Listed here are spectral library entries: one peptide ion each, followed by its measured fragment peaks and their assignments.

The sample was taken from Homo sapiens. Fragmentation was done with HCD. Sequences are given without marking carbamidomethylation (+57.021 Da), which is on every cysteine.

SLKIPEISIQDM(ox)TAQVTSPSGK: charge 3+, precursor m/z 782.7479
101.873 / 97
111.996 / 79
112.051 / 69
129.102 / 882 y1-H2O
140.090 / 87
162.767 / 78
173.128 / 275 a2
184.615 / 77
201.122 / 181 b2
204.135 / 126 y2
227.101 / 262 int. PE
269.062 / 77
283.820 / 84
291.165 / 147 y3
322.738 / 76
329.218 / 305 b3
340.185 / 173 int. IPE
350.876 / 84
388.216 / 841 y4
389.212 / 88
434.759 / 142 b8++
442.300 / 1000 b4
443.291 / 122
475.248 / 397 y5
576.295 / 720 y6
586.776 / 116
600.776 / 286
601.614 / 92
668.398 / 199 b6
674.314 / 159 y13-H2O++
675.367 / 451 y7
676.358 / 160
683.307 / 170 y13++
786.394 / 156 y8-NH3
800.367 / 95
803.422 / 634 y8
804.416 / 154
850.486 / 142 b8-H2O
868.509 / 385 b8
869.526 / 127
874.452 / 468 y9
921.457 / 123
952.950 / 150 y18++
953.469 / 177
972.669 / 93
975.503 / 354 y10
1043.503 / 130
1122.555 / 171 y11
1173.563 / 179 y12-CH4SO
1218.818 / 149
1224.645 / 100
1237.569 / 372 y12
1344.120 / 108
1365.612 / 211 y13
1441.067 / 100
1484.951 / 88
1690.774 / 90
1942.751 / 101
1949.379 / 114
Reliability: 0.99